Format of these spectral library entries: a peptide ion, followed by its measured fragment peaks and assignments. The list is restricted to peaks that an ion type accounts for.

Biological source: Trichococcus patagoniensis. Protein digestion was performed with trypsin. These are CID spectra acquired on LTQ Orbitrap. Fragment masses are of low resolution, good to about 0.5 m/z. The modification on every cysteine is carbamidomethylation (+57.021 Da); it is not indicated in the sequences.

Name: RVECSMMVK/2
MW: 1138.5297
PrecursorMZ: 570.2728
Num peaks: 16
246.19 4 y2
376.94 3 y3
595.32 2 y5
631.98 8 b5
745.25 2 b6-H2O
746.23 3 b6-NH3
755.10 7 y6
763.17 58 b6
764.16 3 b6 13C
894.24 100 b7
895.19 2 b7 13C
965.28 11 y8-H2O or a8
976.46 3 b8-NH3
983.22 3 y8
993.25 83 b8
994.24 2 b8 13C
Match probability: 0.99

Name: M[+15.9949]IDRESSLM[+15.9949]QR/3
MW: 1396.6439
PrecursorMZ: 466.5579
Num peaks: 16
303.16 9 y2
331.09 7 b5++
374.84 20 b6++
418.27 11 b7++
450.27 41 y3
451.29 8 y3 13C
511.67 5 y8++
563.10 19 y4
564.19 4 y4 13C
569.48 100 y9++
625.99 17 y10++
650.04 18 y5
651.23 4 y5 13C
661.16 5 b5
748.09 6 b6
835.19 11 b7
Match probability: 0.99

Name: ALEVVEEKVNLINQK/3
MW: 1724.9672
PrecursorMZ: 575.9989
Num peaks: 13
313.83 12 b3
412.92 6 b4
502.07 5 y4
511.85 17 b5
555.98 8 b10++
607.91 50 y10++
615.27 3 y5
641.10 12 b6
657.09 52 y11++
669.18 4 b12++
706.71 52 y12++
771.53 100 y13++
898.09 7 b8
Match probability: 0.99